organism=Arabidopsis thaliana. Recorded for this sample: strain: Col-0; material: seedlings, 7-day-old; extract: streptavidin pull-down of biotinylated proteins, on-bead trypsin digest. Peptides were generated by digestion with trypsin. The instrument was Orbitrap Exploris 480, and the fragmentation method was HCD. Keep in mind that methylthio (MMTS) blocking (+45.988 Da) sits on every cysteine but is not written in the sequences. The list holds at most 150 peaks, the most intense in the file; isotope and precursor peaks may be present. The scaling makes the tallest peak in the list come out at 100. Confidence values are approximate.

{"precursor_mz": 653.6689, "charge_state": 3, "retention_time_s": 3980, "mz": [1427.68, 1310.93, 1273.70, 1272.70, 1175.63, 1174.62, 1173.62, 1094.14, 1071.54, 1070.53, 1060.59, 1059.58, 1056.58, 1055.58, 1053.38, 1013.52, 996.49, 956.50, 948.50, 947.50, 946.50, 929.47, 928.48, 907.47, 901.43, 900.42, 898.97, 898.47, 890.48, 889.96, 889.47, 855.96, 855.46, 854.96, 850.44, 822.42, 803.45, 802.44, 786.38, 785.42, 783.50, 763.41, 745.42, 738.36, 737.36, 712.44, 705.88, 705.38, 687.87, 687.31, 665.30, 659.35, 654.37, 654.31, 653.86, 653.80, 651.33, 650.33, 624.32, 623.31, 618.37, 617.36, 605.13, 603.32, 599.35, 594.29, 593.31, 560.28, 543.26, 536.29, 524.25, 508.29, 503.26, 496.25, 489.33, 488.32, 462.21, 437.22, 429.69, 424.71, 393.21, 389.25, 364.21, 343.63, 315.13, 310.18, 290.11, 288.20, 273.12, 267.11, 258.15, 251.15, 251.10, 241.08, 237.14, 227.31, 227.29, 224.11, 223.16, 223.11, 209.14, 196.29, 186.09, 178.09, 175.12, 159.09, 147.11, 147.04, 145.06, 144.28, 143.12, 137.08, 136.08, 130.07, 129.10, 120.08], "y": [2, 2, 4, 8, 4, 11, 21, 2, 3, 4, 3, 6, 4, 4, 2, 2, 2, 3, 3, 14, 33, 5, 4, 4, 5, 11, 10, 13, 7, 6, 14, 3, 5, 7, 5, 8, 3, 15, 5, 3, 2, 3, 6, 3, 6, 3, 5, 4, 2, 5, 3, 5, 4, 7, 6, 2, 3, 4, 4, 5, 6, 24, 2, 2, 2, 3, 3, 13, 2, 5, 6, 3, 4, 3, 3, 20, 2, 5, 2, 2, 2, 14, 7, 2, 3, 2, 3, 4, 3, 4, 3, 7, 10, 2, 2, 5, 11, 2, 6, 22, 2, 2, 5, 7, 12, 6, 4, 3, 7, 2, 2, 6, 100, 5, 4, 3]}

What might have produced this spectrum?
#1 YSGLEHVNIGSGQEVTIR | 99%

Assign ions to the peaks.
* 136.08 = Y immonium
* 137.08 = Y immonium iso1
* 145.06 = internal-SG
* 175.12 = y1
* 186.09 = internal-GQ
* 209.14 = internal-HV-CO
* 223.11 = a2
* 224.11 = a2 iso1
* 237.14 = internal-HV
* 251.10 = b2
* 258.15 = internal-SGL
* 267.11 = internal-EH
* 273.12 = internal-SGQ
* 288.20 = y2
* 290.11 = b3-H2O
* 315.13 = internal-GQE
* 364.21 = y6-H2O²⁺
* 389.25 = y3
* 393.21 = y7-NH3²⁺
* 437.22 = internal-GLEH
* 488.32 = y4
* 489.33 = y4 iso1
* 599.35 = y5-H2O
* 617.36 = y5
* 618.37 = y5 iso1
* 687.31 = b6
* 705.38 = y13²⁺
* 705.88 = y13²⁺ iso1
* 745.42 = y6
* 785.42 = y7-NH3
* 786.38 = b7
* 802.44 = y7
* 803.45 = y7 iso1
* 854.96 = y16²⁺
* 855.46 = y16²⁺ iso1
* 855.96 = y16²⁺ iso2
* 889.47 = y8
* 889.96 = y17-NH3²⁺
* 890.48 = y8 iso1
* 898.47 = y17²⁺
* 898.97 = y17²⁺ iso1
* 900.42 = b8
* 901.43 = b8 iso1
* 928.48 = y9-H2O
* 929.47 = y9-NH3
* 946.50 = y9
* 947.50 = y9 iso1
* 948.50 = y9 iso2
* 996.49 = b9-NH3
* 1059.58 = y10
* 1060.59 = y10 iso1
* 1070.53 = b10
* 1071.54 = b10 iso1
* 1173.62 = y11
* 1174.62 = y11 iso1
* 1175.63 = y11 iso2
* 1272.70 = y12
* 1273.70 = y12 iso1